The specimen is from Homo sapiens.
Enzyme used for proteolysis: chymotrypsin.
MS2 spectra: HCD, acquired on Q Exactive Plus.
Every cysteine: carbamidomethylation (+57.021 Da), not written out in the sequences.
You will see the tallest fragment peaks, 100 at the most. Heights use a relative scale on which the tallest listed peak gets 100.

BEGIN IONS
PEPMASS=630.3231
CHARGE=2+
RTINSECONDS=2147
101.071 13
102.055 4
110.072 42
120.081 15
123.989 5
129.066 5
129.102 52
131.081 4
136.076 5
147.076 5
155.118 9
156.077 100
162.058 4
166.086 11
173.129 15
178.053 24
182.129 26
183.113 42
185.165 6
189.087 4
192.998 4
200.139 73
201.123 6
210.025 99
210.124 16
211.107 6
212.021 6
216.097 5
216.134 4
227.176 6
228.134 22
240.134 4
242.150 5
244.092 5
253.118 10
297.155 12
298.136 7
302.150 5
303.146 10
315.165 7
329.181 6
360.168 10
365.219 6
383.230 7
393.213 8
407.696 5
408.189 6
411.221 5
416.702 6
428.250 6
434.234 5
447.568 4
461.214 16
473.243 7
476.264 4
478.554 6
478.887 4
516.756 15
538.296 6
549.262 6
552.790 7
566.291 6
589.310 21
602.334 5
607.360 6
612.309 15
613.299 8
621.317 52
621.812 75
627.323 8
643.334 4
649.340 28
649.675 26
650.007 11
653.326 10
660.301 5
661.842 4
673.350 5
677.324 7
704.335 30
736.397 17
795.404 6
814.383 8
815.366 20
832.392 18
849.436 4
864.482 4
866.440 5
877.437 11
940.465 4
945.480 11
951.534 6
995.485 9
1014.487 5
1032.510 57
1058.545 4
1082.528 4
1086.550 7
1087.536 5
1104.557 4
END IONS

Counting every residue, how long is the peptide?
It contains 11 residues.

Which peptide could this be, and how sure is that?
* QVSLQDKTGFH: 99%

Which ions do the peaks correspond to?
156.077 [y1]; 621.812 [parent-NH3(2+)]; 200.139 [a2]; 1032.510 [y9]; 621.317 [parent-H2O(2+)]; 110.072 [imm(H)]; 183.113 [int. SL-H2O]; 704.335 [y6]; 228.134 [b2]; 589.310 [y5]; 815.366 [y7-NH3]; 832.392 [y7]; 461.214 [y4]; 210.124 [b2-H2O]; 120.081 [imm(F)]; 516.756 [y9(2+)]; 173.129 [int. SL-CO]; 101.071 [a1]; 297.155 [b3-H2O]; 945.480 [y8]; 653.326 [b6-H2O]; 303.146 [y2]; 360.168 [y3]; 814.383 [y7-H2O]; 315.165 [b3]; 552.790 [b10(2+)]; 473.243 [y8(2+)]; 298.136 [b3-NH3]; 1086.550 [b10-H2O]; 329.181 [int. SLQ]; 211.107 [b2-NH3]; 566.291 [y10(2+)]; 416.702 [y7(2+)]; 428.250 [b4]; 201.123 [int. SL]; 538.296 [b5-H2O]; 408.189 [y7-NH3(2+)]; 1087.536 [b10-NH3]; 407.696 [y7-H2O(2+)]; 1014.487 [y9-H2O]; 411.221 [b4-NH3]; 244.092 [int. QD]; 242.150 [int. LQ]; 216.097 [int. QD-CO]; 1104.557 [b10]; 940.465 [b9-NH3]

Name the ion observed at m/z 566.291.
It is y10(2+) at m/z 566.291: the last 10 residues (VSLQDKTGFH), charge 2+.

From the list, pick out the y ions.
y1, y2, y3, y4, y5, y6, y7, y8, y9 and y10.